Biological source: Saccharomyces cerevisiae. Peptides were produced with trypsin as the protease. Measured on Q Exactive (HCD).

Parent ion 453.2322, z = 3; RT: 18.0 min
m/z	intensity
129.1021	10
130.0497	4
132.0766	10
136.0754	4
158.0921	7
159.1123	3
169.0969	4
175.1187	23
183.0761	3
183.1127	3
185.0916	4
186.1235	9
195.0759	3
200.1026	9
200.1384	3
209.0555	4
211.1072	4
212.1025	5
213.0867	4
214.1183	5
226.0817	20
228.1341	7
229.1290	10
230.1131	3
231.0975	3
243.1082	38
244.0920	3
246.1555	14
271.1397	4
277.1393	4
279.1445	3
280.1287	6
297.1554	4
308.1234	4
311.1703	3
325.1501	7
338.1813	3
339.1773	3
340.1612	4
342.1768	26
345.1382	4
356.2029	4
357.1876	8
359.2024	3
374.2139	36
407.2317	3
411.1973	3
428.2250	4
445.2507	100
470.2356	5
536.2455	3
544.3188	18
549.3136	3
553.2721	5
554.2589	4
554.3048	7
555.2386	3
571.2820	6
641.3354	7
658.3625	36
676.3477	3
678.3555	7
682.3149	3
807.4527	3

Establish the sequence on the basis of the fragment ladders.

The precursor appears at m/z 453.2322 with charge 3+; its neutral mass is 1356.675 Da.

Beginning at water plus a proton (19.018), read the y ions from the C-terminus:
y1 175.1187: +156.1009 = R
y2 246.1555: +71.0368 = A
y3 374.2139: +128.0584 = Q
y4 445.2507: +71.0368 = A
y5 544.3188: +99.0681 = V
y6 658.3625: +114.0437 = N
How far from the last y ion to MH+? 699.32 = residues not identified by this step

b ladder (N-terminus first), start = proton (1.007):
b2 243.1082: +242.1009 = a gap consistent with N + Q
b3 342.1768: +99.0686 = V
b4 470.2356: +128.0588 = Q
b5 571.2820: +101.0464 = T

Between the cleavages of b 571.2820 and y 658.3625, by the precursor mass: 129.04 = E

That gives {242.1009}VQTENVAQAR; these steps do not settle the rest.

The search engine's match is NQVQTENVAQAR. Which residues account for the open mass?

NQ weighs 242.102, for the gap of 242.1009.
The whole peptide comes to 1356.675 Da, against 1356.675 measured.

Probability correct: 99%
Fragment assignments: y1-NH3+ 158.0921; y1+ 175.1187; int(NV-CO) 186.1235; int(AQ) 200.1026; int(QV-CO) 200.1384; int(QT-H2O) 212.1025; int(TE-H2O) 213.0867; int(NV) 214.1183; b2-NH3+ 226.0817; int(QV) 228.1341; y2-NH3+ 229.1290; int(QT) 230.1131; int(TE) 231.0975; b2+ 243.1082; int(EN) 244.0920; y2+ 246.1555; int(AQA) 271.1397; b3-NH3+ 325.1501; b3+ 342.1768; int(TEN) 345.1382; y3-H2O+ 356.2029; y3-NH3+ 357.1876; y3+ 374.2139; y4-NH3+ 428.2250; y4+ 445.2507; b4+ 470.2356; y5+ 544.3188; b5-H2O+ 553.2721; b5-NH3+ 554.2589; b5+ 571.2820; y6-NH3+ 641.3354; y6+ 658.3625; b6-H2O+ 682.3149